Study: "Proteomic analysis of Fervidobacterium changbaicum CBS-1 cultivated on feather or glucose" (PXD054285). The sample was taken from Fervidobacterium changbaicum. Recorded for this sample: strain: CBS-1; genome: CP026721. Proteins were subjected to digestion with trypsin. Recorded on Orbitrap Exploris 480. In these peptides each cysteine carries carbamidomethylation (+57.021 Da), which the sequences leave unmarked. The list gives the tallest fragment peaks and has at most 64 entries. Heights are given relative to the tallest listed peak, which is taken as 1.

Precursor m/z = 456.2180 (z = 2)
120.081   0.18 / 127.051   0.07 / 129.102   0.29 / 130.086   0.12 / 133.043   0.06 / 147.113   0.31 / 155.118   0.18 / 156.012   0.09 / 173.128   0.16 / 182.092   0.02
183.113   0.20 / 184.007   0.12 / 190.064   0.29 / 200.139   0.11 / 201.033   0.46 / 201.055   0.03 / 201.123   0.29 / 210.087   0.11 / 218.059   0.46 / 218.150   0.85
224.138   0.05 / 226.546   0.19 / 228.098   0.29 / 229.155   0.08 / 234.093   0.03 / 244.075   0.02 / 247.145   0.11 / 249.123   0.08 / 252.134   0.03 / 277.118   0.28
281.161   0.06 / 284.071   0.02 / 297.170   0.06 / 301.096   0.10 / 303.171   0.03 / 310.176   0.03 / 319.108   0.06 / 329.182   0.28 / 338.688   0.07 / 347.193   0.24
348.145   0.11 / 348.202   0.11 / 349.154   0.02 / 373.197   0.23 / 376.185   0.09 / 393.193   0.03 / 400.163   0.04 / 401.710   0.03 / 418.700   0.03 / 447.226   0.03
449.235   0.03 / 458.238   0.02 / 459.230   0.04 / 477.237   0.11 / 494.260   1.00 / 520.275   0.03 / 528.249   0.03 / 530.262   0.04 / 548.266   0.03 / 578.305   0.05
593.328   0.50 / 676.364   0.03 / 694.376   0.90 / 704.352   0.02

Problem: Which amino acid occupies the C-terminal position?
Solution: That is lysine (K).

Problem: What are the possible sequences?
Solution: GCTVFEAK - 0.99

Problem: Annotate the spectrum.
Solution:
| m/z | ion |
|---|---|
| 120.081 | imm F |
| 129.102 | y1-H2O |
| 130.086 | y1-NH3 |
| 133.043 | imm C(cam) |
| 147.113 | y1 |
| 190.064 | a2 |
| 200.139 | y2-H2O |
| 201.123 | y2-NH3 |
| 218.059 | b2 |
| 218.150 | y2 |
| 247.145 | internal-VF |
| 249.123 | internal-FE-CO |
| 277.118 | internal-FE |
| 297.170 | y5++ |
| 301.096 | b3-H2O |
| 319.108 | b3 |
| 329.182 | y3-H2O |
| 338.688 | y6-H2O++ |
| 347.193 | y3 |
| 376.185 | internal-VFE |
| 400.163 | b4-H2O |
| 418.700 | y7-H2O++ |
| 447.226 | internal-VFEA |
| 477.237 | y4-NH3 |
| 494.260 | y4 |
| 593.328 | y5 |
| 676.364 | y6-H2O |
| 694.376 | y6 |

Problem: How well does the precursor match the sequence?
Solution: Calculated m/z 456.2182 implies an error of -0.4 ppm.

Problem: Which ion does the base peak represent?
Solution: m/z: 494.260 | Ion: y4 | Description: the last 4 residues (FEAK), charge 1+